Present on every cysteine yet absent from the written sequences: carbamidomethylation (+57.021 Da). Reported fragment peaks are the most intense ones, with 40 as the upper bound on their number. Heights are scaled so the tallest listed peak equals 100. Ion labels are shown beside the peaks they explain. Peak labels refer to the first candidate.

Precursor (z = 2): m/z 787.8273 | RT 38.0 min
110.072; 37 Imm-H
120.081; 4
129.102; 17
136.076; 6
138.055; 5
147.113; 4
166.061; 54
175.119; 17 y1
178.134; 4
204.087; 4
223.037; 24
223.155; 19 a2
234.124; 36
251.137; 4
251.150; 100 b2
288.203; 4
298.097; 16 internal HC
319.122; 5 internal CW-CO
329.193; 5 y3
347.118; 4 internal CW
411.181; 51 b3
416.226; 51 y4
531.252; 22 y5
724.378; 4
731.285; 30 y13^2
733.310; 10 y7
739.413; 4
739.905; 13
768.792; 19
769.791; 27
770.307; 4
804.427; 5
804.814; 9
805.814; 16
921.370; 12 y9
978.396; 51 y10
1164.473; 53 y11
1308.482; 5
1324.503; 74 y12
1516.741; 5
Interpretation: IHCWGGMSDDSPGR, high, 99%
Elemental formula: C64H95N21O22S2 | Monoisotopic mass: 1573.6402 Da | Mass error: -0.1 ppm | Backbone bonds with an ion: 10 of 13 | Residues the ladder does not order: G6-M7, S8-D9, P12-G13

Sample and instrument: The analysed material came from Homo sapiens. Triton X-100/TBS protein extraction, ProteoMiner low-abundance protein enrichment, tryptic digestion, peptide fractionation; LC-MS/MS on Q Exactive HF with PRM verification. Sample conditions: material: kidney tissue; method: LC-MS/MS, Q Exactive HF. Digestion of the proteins employed trypsin. Fragmentation technique: HCD.